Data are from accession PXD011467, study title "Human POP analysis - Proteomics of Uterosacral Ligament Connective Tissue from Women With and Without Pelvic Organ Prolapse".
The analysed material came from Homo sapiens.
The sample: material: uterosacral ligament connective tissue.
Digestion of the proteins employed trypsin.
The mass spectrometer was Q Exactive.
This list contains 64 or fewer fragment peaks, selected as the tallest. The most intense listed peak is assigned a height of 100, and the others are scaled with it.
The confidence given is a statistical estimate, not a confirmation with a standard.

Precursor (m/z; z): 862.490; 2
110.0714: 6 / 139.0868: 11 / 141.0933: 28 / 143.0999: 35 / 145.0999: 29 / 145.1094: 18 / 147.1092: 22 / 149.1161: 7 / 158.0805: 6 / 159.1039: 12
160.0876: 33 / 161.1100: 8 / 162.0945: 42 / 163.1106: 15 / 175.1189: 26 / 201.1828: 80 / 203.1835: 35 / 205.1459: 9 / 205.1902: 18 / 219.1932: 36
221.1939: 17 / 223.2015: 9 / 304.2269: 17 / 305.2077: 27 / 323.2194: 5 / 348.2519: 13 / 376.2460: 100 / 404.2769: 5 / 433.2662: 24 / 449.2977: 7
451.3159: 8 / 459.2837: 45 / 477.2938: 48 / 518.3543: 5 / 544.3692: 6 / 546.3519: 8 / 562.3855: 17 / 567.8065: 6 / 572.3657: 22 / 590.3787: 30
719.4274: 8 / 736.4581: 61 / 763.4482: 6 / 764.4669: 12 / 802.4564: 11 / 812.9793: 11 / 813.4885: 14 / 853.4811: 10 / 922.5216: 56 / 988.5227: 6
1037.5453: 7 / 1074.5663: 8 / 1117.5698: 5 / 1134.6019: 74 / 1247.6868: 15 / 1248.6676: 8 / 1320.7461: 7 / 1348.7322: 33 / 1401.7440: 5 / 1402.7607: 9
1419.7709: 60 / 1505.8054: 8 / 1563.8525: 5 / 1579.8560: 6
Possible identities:
1. [iTRAQ8plex]-ATLPDADK[iTRAQ8plex]ER (prob. 99%)
Modified residues: an iTRAQ 8-plex tag on the N-terminus and an iTRAQ 8-plex tag on K8
Formula: C60[13C]14H126N20[15N]2O24
Cleavages seen: 7 of 9
Species: Homo sapiens
Stretches of unproven order: A6-D7, K8-E9
Assigned peaks:
  175.1189 y1+
  348.2519 a1+
  376.2460 b1+
  449.2977 a2+
  459.2837 b2-H2O+
  477.2938 b2+
  562.3855 a3+
  567.8065 y7++
  572.3657 b3-H2O+
  590.3787 b3+
  719.4274 y3-NH3+
  736.4581 y3+
  802.4564 b5+
  853.4811 precursor-H2O++
  922.5216 y5+
  988.5227 b7+
  1037.5453 y6+
  1117.5698 y7-NH3+
  1134.6019 y7+
  1247.6868 y8+
  1348.7322 y9+